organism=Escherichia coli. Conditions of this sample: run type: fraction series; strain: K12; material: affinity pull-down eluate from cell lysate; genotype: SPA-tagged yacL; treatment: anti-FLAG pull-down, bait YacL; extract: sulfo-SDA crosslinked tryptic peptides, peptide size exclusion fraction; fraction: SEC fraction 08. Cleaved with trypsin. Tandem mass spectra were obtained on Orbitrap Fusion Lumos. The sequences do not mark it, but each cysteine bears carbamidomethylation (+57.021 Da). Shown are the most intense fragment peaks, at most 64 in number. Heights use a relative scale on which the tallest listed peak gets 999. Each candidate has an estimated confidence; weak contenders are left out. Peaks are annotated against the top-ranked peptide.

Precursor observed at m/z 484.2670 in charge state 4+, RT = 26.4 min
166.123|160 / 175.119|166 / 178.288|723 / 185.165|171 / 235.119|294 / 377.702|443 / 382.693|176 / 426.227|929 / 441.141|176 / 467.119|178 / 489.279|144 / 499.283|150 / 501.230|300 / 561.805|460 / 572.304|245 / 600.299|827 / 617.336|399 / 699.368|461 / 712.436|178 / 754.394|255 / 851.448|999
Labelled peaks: 175.119: y1+ +R, 489.279: y5+, 617.336: y6+ +Q, 754.394: y7+ +H, 377.702: y7++, 851.448: y8+ +P, 426.227: y8++, 561.805: y11++ +SAL, 501.230: b5+, 600.299: b6+ +V, 699.368: b7+ +V, 572.304: a6+, 235.119: internal PH
Matches:
- KEDGAVVISALPHQVSGAR (confidence 0.99)
Explained intensity: 76%; Bonds covered: 9 of 18; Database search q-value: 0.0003; Stretches of unproven order: K1-A5, S9-L11, V15-A18